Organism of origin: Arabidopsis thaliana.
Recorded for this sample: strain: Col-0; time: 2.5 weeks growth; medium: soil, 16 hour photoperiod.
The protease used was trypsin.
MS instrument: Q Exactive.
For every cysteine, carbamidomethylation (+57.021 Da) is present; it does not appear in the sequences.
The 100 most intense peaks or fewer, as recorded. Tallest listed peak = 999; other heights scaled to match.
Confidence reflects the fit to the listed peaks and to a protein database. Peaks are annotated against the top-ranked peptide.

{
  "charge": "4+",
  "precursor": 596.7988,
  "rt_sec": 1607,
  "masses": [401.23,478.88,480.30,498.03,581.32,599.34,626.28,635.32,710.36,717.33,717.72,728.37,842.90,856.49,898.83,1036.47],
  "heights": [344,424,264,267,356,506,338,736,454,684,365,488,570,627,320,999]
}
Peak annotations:
856.49 → y8+
635.32 → y11++ +M[Oxidation]EH
728.37 → y13++ +SV
842.90 → y16++ +GGD
401.23 → b3+ +FRP
599.34 → b5+ +PT
581.32 → b5-H2O+
Ranking: {"FRPPTTGGDSVM[Oxidation]EHPQTVGLNK": "90%"}
PTMs: oxidation on M12 | Elemental formula: C102H162N30O34S | Mass error: +3.0 ppm | Matched intensity: 47% | Bonds covered: 6 of 21 | Precursor neutral mass: 2383.166 Da | Order not fixed by the main ion series: F1-P3, P4-T5, G7-D9, S10-V11, M12-H14, P15-K22